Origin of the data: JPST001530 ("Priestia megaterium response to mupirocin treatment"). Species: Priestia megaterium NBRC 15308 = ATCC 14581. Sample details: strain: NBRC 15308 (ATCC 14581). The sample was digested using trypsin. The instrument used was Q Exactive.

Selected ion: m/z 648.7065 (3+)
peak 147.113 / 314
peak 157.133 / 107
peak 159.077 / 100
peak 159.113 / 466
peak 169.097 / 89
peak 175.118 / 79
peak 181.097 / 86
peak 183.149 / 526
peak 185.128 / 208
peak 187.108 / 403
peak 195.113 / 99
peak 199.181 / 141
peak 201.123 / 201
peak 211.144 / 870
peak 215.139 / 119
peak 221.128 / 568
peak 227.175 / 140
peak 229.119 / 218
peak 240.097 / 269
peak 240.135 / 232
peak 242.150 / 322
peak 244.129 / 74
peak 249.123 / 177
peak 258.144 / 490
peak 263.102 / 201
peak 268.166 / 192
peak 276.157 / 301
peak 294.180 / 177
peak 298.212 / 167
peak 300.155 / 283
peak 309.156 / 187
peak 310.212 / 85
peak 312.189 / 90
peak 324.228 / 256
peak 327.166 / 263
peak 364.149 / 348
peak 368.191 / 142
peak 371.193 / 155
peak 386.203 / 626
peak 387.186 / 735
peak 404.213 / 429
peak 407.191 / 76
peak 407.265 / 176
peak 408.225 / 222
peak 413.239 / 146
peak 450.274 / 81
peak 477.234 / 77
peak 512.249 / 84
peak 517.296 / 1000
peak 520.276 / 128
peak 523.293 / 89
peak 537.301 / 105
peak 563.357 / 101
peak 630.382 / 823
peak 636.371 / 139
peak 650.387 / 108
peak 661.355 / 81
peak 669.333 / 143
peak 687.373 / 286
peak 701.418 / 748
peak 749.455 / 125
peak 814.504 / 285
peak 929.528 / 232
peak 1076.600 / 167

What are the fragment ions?
147.113 is y1; 276.157 is y2; 404.213 is y3; 517.296 is y4; 630.382 is y5; 701.418 is y6; 814.504 is y7; 929.528 is y8; 1076.600 is y9; 187.108 is b2; 258.144 is y2-H2O; 386.203 is y3-H2O; 387.186 is y3-NH3; 169.097 is b2-H2O; 268.166 is b3-H2O; 523.293 is b6-H2O; 636.371 is b7-H2O; 749.455 is b8-H2O; 159.113 is a2; 157.133 is internal LA-CO; 159.077 is internal GT; 183.149 is internal PL-CO; 185.128 is internal LA; 199.181 is internal LI-CO; 201.123 is internal DL-CO; 211.144 is internal PL; 215.139 is internal IT; 221.128 is internal TF-CO; 227.175 is internal LI; 229.119 is internal DL; 242.150 is internal IQ; 244.129 is internal SVG; 249.123 is internal TF; 263.102 is internal FD; 294.180 is internal TPL-H2O; 298.212 is internal LAL; 300.155 is internal DLA; 312.189 is internal TPL; 324.228 is internal PLI; 364.149 is internal TFD; 371.193 is internal IQE; 413.239 is internal DLAL; 477.234 is internal ITFD; 687.373 is internal PLITFD

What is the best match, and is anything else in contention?
1. VSVGTPLITFDLALIQEK | 99%

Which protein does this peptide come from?
Glucose-specific phosphotransferase enzyme IIA component (crr, A0A0B6AY54), residues 108 to 125.